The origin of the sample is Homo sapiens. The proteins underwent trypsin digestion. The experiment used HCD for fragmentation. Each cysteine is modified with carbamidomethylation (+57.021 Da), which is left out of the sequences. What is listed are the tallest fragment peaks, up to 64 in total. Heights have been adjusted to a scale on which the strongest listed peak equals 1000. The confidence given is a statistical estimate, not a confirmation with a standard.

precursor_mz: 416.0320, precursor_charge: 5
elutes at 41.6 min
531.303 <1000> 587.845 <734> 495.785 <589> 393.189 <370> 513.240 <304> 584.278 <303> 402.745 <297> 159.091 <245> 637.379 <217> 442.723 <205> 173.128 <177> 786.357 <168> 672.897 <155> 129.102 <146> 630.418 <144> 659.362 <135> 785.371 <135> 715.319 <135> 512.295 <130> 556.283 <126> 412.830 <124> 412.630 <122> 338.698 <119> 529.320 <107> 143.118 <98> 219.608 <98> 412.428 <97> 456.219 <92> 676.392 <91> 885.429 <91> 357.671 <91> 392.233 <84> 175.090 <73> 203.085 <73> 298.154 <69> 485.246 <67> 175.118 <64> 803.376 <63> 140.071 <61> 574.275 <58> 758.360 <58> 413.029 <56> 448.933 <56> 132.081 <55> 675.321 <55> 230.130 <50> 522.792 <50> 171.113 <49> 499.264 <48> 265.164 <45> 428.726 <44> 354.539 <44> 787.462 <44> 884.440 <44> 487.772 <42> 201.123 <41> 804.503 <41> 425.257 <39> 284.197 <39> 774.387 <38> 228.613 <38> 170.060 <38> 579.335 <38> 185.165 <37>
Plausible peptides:
#1 QTSRGAMAVLAWKFPRTR 0.99
PTMs: none; Monoisotopic mass: 2075.1211 Da; Mass error: +1.2 ppm; Explained intensity: 83%; Bonds covered: 9 of 17; Organism: Homo sapiens; Measured neutral mass: 2075.124 Da; Residues whose order the peaks leave open: Q1-M7, P15-T17
Matched peaks:
531.303 <1000>(y8^2+) 587.845 <734>(y9^2+) 495.785 <589>(y7^2+) 393.189 <370>(b8-18^2+) 513.240 <304>(b5-17) 584.278 <303>(b6-17) 402.745 <297>(y6^2+) 159.091 <245>(imm W) 637.379 <217>(y10^2+) 442.723 <205>(b9-18^2+) 173.128 <177>(?) 786.357 <168>(b8-17) 672.897 <155>(y11^2+) 129.102 <146>(?) 630.418 <144>(?) 659.362 <135>(y5-17) 785.371 <135>(b8-18) 715.319 <135>(b7-17) 512.295 <130>(y4-17) 556.283 <126>(?) 412.830 <124>(precursor-17^5+ M+1) 412.630 <122>(precursor-17^5+) 338.698 <119>(y5^2+) 529.320 <107>(y4) 143.118 <98>(int AV-28) 219.608 <98>(?) 412.428 <97>(precursor-18^5+) 456.219 <92>(b4-17) 676.392 <91>(y5) 885.429 <91>(b9-17) 357.671 <91>(b7-18^2+) 392.233 <84>(y9^3+) 175.090 <73>(int AM-28) 203.085 <73>(int AM) 298.154 <69>(?) 485.246 <67>(?) 175.118 <64>(y1) 803.376 <63>(b8) 140.071 <61>(?) 574.275 <58>(?) 758.360 <58>(?) 413.029 <56>(precursor-17^5+ M+2) 448.933 <56>(y11^3+) 132.081 <55>(?) 675.321 <55>(?) 230.130 <50>(?) 522.792 <50>(y8-17^2+) 171.113 <49>(int AV) 499.264 <48>(b10-18^2+) 265.164 <45>(y4^2+) 428.726 <44>(?) 354.539 <44>(y8^3+) 787.462 <44>(y6-17) 884.440 <44>(b9-18) 487.772 <42>(?) 201.123 <41>(?) 804.503 <41>(?) 425.257 <39>(y10^3+) 284.197 <39>(int AVL) 774.387 <38>(?) 228.613 <38>(b4-17^2+) 170.060 <38>(?) 579.335 <38>(y9-17^2+) 185.165 <37>(?)